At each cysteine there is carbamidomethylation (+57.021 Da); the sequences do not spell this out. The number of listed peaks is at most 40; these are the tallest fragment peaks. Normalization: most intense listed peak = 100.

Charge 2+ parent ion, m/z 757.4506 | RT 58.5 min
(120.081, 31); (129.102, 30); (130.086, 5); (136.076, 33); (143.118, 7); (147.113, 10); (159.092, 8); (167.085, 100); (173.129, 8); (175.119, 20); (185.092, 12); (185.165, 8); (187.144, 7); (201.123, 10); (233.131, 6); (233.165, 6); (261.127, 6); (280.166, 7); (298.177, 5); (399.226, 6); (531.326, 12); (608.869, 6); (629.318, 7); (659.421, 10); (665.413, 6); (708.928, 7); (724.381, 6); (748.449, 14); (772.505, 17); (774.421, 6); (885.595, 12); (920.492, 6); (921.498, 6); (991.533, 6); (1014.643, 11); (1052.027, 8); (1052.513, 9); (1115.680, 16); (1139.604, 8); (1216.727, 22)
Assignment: PSITTEILKSVVAR
P(correct): 0.99
Elemental formula: C67H120N18O21; Backbone bonds with an ion: 10 of 13; Species: Homo sapiens; Neutral mass: 1512.887 Da; Termini: one end was not made by the enzyme; Order not shown by the fragments: S10-A13
Fragment assignments: 1216.73 is y11+, 175.12 is y1+, 772.51 is y7+, 1115.68 is y10+, 748.45 is precursor-H2O++, 885.60 is y8+, 185.09 is b2+, 531.33 is y5+, 1014.64 is y9+, 659.42 is y6+, 280.17 is b3-H2O+, 708.93 is y13++, 629.32 is b6+, 724.38 is b7-H2O+, 665.41 is y12++, 399.23 is b4+, 608.87 is y11++, 298.18 is b3+

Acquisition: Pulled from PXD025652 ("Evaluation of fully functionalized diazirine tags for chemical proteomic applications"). Source organism: Homo sapiens. Proteolysis was carried out with trypsin. The peptide ions were fragmented by HCD; the mass spectrometer was Orbitrap Fusion Lumos.